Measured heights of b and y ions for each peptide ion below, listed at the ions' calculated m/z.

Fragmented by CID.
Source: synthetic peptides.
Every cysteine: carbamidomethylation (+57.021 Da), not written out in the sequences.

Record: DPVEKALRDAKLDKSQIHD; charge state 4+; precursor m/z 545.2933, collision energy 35
213.087 ... 2 b2
243.129 ... 1 y6^3+
271.104 ... 4 y2
285.150 ... 1 b5^2+
300.143 ... 1 y5^2+
303.843 ... 1 b8^3+
312.155 ... 3 b3
319.166 ... 1 y8^3+
342.186 ... 1 b9^3+
364.190 ... 10 y6^2+
377.211 ... 1 b7^2+
384.188 ... 2 y3
385.544 ... 4 y10^3+
408.563 ... 1 b11^3+
421.704 ... 2 y7^2+
423.886 ... 1 y11^3+
441.198 ... 3 b4
446.258 ... 10 b12^3+
455.261 ... 4 b8^2+
478.246 ... 4 y8^2+
484.600 ... 8 b13^3+
512.246 ... 100 y4
513.614 ... 7 y13^3+
527.298 ... 20 b14^3+
548.293 ... 1 b10^2+
556.309 ... 2 b15^3+
569.293 ... 2 b5
577.812 ... 9 y10^2+
579.992 ... 21 y15^3+
598.995 ... 15 b16^3+
599.278 ... 15 y5
623.006 ... 63 y16^3+
635.325 ... 5 y11^2+
636.690 ... 10 b17^3+
640.330 ... 1 b6
656.029 ... 56 y17^3+
668.883 ... 8 b12^2+
682.376 ... 12 b18^3+
688.380 ... 10 y18^3+
713.376 ... 2 y12^2+
726.396 ... 7 b13^2+
727.373 ... 10 y6
753.414 ... 1 b7
769.918 ... 1 y13^2+
790.444 ... 1 b14^2+
805.436 ... 1 y14^2+
842.400 ... 2 y7
869.484 ... 1 y15^2+
897.989 ... 1 b16^2+
909.515 ... 1 b8
934.005 ... 1 y16^2+
955.484 ... 1 y8
1024.542 ... 1 b9
1223.674 ... 1 b11

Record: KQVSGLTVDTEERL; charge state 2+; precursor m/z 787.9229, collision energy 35
257.161 ... 5 b2
288.203 ... 10 y2
356.229 ... 14 b3
407.245 ... 1 b8^2+
417.246 ... 34 y3
431.219 ... 1 y7^2+
443.261 ... 7 b4
500.283 ... 5 b5
515.282 ... 1 b10^2+
538.285 ... 1 y9^2+
546.288 ... 11 y4
610.312 ... 1 y11^2+
613.367 ... 31 b6
644.325 ... 1 b12^2+
647.336 ... 100 y5
714.414 ... 49 b7
722.376 ... 39 b13^2+
723.875 ... 19 y13^2+
762.363 ... 58 y6
813.483 ... 19 b8
861.431 ... 39 y7
928.510 ... 65 b9
962.479 ... 88 y8
1029.557 ... 3 b10
1075.563 ... 17 y9
1132.584 ... 46 y10
1158.600 ... 25 b11
1219.616 ... 92 y11
1287.643 ... 7 b12
1318.685 ... 75 y12
1446.743 ... 21 y13

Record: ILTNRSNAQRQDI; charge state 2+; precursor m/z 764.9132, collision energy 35
227.175 ... 1 b2
247.129 ... 1 y2
328.223 ... 1 b3
400.225 ... 1 b7^2+
442.266 ... 1 b4
466.233 ... 1 y8^2+
499.773 ... 1 b9^2+
531.289 ... 1 y4
544.284 ... 1 y9^2+
577.823 ... 6 b10^2+
598.367 ... 2 b5
601.305 ... 1 y10^2+
641.852 ... 6 b11^2+
651.829 ... 2 y11^2+
659.347 ... 1 y5
685.399 ... 1 b6
699.366 ... 100 b12^2+
708.371 ... 100 y12^2+
730.384 ... 2 y6
799.442 ... 2 b7
844.427 ... 1 y7
870.479 ... 3 b8
931.459 ... 4 y8
998.538 ... 3 b9
1154.639 ... 1 b10

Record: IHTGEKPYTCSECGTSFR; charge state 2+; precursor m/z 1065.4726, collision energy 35
322.187 ... 1 y2
352.198 ... 2 b3
409.219 ... 1 y3
510.267 ... 1 y4
514.264 ... 1 b9^2+
538.262 ... 9 b5
552.216 ... 1 y9^2+
567.289 ... 2 y5
594.279 ... 1 b10^2+
602.740 ... 1 y10^2+
666.357 ... 12 b6
684.271 ... 1 y11^2+
702.317 ... 1 b12^2+
727.319 ... 8 y6
732.798 ... 2 y12^2+
763.410 ... 1 b7
796.845 ... 6 y13^2+
856.362 ... 1 y7
861.367 ... 1 y14^2+
889.877 ... 4 y15^2+
926.473 ... 3 b8
940.401 ... 34 y16^2+
943.394 ... 5 y8
978.417 ... 1 b17^2+
1008.931 ... 16 y17^2+
1027.521 ... 4 b9
1103.424 ... 7 y9
1187.551 ... 1 b10
1204.472 ... 9 y10
1274.583 ... 1 b11
1367.536 ... 5 y11
1403.626 ... 4 b12
1464.588 ... 100 y12
1563.657 ... 1 b13
1592.683 ... 11 y13
1620.678 ... 1 b14
1721.726 ... 3 y14
1778.747 ... 8 y15
1879.795 ... 6 y16
1955.826 ... 2 b17

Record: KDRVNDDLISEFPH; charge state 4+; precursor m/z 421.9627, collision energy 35
127.068 ... 1 y2^2+
134.082 ... 1 b3^3+
156.077 ... 3 y1
167.104 ... 1 b4^3+
200.603 ... 1 y3^2+
200.619 ... 1 b3^2+
205.119 ... 1 b5^3+
244.129 ... 1 b2
250.153 ... 1 b4^2+
253.130 ... 2 y2
265.124 ... 1 y4^2+
307.174 ... 1 b5^2+
308.640 ... 36 y5^2+
319.498 ... 1 b8^3+
357.193 ... 15 b9^3+
364.688 ... 2 b6^2+
365.182 ... 4 y6^2+
386.203 ... 22 b10^3+
400.198 ... 15 y3
400.230 ... 15 b3
421.724 ... 1 y7^2+
422.201 ... 1 b7^2+
429.218 ... 3 b11^3+
478.743 ... 100 b8^2+
479.237 ... 58 y8^2+
481.241 ... 1 y12^3+
499.299 ... 1 b4
510.591 ... 1 b13^3+
519.583 ... 3 y13^3+
529.241 ... 10 y4
535.285 ... 56 b9^2+
578.801 ... 4 b10^2+
613.342 ... 1 b5
616.273 ... 47 y5
643.307 ... 3 y11^2+
643.323 ... 3 b11^2+
721.357 ... 1 y12^2+
728.369 ... 1 b6
729.357 ... 1 y6
842.441 ... 1 y7
843.396 ... 1 b7
956.480 ... 1 b8

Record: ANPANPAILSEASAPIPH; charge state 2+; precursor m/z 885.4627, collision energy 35
253.130 ... 2 y2
283.140 ... 7 b3
354.177 ... 2 b4
366.214 ... 1 y3
463.266 ... 10 y4
468.220 ... 8 b5
511.269 ... 1 y10^2+
534.303 ... 11 y5
565.273 ... 1 b6
567.811 ... 1 y11^2+
603.330 ... 1 y12^2+
621.336 ... 6 y6
636.310 ... 1 b7
651.856 ... 1 y13^2+
692.373 ... 6 y7
708.878 ... 1 y14^2+
744.396 ... 1 y15^2+
749.394 ... 8 b8
792.923 ... 100 y16^2+
821.415 ... 5 y8
849.944 ... 1 y17^2+
862.478 ... 8 b9
908.447 ... 20 y9
949.510 ... 2 b10
1021.531 ... 26 y10
1078.553 ... 2 b11
1134.615 ... 6 y11
1149.590 ... 4 b12
1205.652 ... 3 y12
1236.622 ... 7 b13
1302.705 ... 65 y13
1307.659 ... 7 b14
1404.712 ... 1 b15
1416.748 ... 13 y14
1487.785 ... 1 y15
1517.796 ... 3 b16
1584.838 ... 1 y16
1614.849 ... 1 b17

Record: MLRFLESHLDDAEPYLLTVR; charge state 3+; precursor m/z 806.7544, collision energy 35
244.663 ... 1 y4^2+
274.187 ... 1 y2
301.205 ... 1 y5^2+
331.196 ... 1 b5^2+
375.235 ... 4 y3
395.718 ... 1 b6^2+
401.233 ... 2 b3
431.263 ... 5 y7^2+
439.234 ... 1 b7^2+
488.319 ... 7 y4
507.763 ... 16 b8^2+
531.303 ... 1 y9^2+
548.301 ... 1 b4
564.305 ... 13 b9^2+
588.817 ... 1 y10^2+
601.403 ... 5 y5
621.819 ... 24 b10^2+
661.385 ... 4 b5
679.332 ... 26 b11^2+
702.872 ... 1 y12^2+
714.851 ... 35 b12^2+
764.466 ... 5 y6
771.402 ... 8 y13^2+
779.372 ... 100 b13^2+
790.428 ... 20 b6
814.918 ... 1 y14^2+
827.898 ... 3 b14^2+
861.519 ... 91 y7
877.460 ... 8 b7
879.439 ... 3 y15^2+
909.430 ... 3 b15^2+
935.981 ... 1 y16^2+
965.972 ... 7 b16^2+
990.562 ... 20 y8
1009.515 ... 3 y17^2+
1014.519 ... 8 b8
1061.599 ... 15 y9
1073.038 ... 1 b18^2+
1122.572 ... 1 b19^2+
1127.603 ... 1 b9
1176.626 ... 8 y10
1242.630 ... 1 b10
1291.653 ... 19 y11
1357.657 ... 1 b11
1404.737 ... 5 y12
1428.694 ... 1 b12
1541.796 ... 1 y13
1557.737 ... 4 b13
1817.853 ... 1 b15

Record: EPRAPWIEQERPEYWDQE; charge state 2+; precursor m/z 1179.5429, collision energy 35
383.204 ... 1 b3
391.146 ... 1 y3
454.241 ... 1 b4
554.283 ... 1 b9^2+
577.225 ... 2 y4
618.804 ... 1 b10^2+
626.267 ... 1 y9^2+
690.297 ... 1 y10^2+
696.855 ... 4 b11^2+
737.373 ... 3 b6
740.289 ... 4 y5
745.381 ... 25 b12^2+
754.818 ... 1 y11^2+
809.902 ... 19 b13^2+
811.360 ... 3 y12^2+
850.457 ... 15 b7
869.331 ... 1 y6
891.434 ... 2 b14^2+
952.926 ... 4 y14^2+
966.384 ... 19 y7
979.500 ... 21 b8
984.474 ... 17 b15^2+
988.445 ... 2 y15^2+
1041.987 ... 100 b16^2+
1066.495 ... 89 y16^2+
1106.016 ... 26 b17^2+
1107.558 ... 18 b9
1122.485 ... 36 y8
1236.601 ... 12 b10
1251.528 ... 4 y9
1379.586 ... 24 y10
1392.702 ... 5 b11
1489.755 ... 1 b12
1508.629 ... 6 y11
1618.797 ... 1 b13
1621.713 ... 3 y12
1781.861 ... 1 b14
1807.792 ... 1 y13
1904.845 ... 9 y14
1975.882 ... 10 y15

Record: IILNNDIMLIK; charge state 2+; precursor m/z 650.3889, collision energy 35
227.175 ... 15 b2
260.197 ... 4 y2
309.206 ... 1 y5^2+
340.259 ... 4 b3
373.281 ... 6 y3
454.302 ... 2 b4
480.763 ... 1 y8^2+
504.321 ... 10 y4
537.305 ... 55 y9^2+
568.345 ... 2 b5
593.847 ... 10 y10^2+
617.405 ... 9 y5
683.372 ... 2 b6
732.432 ... 7 y6
796.456 ... 3 b7
846.475 ... 14 y7
927.497 ... 5 b8
960.518 ... 39 y8
1040.581 ... 7 b9
1073.602 ... 100 y9
1153.665 ... 11 b10
1186.686 ... 2 y10

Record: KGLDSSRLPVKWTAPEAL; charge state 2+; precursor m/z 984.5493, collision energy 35
299.208 ... 4 b3
332.182 ... 1 y3
414.235 ... 18 b4
429.234 ... 50 y4
477.772 ... 1 b9^2+
500.271 ... 16 y5
501.267 ... 8 b5
527.306 ... 1 b10^2+
556.311 ... 1 y10^2+
588.299 ... 2 b6
601.319 ... 7 y6
684.393 ... 14 b12^2+
734.420 ... 1 y13^2+
744.400 ... 14 b7
777.936 ... 14 y14^2+
787.398 ... 17 y7
835.449 ... 3 y15^2+
857.484 ... 25 b8
891.991 ... 15 y16^2+
915.493 ... 21 y8
919.002 ... 14 b17^2+
920.502 ... 100 y17^2+
954.537 ... 13 b9
1014.562 ... 2 y9
1053.605 ... 26 b10
1111.615 ... 14 y10
1181.700 ... 34 b11
1224.699 ... 5 y11
1367.779 ... 12 b12
1380.800 ... 3 y12
1467.832 ... 2 y13
1468.827 ... 8 b13
1539.864 ... 27 b14
1554.864 ... 8 y14
1839.996 ... 1 y17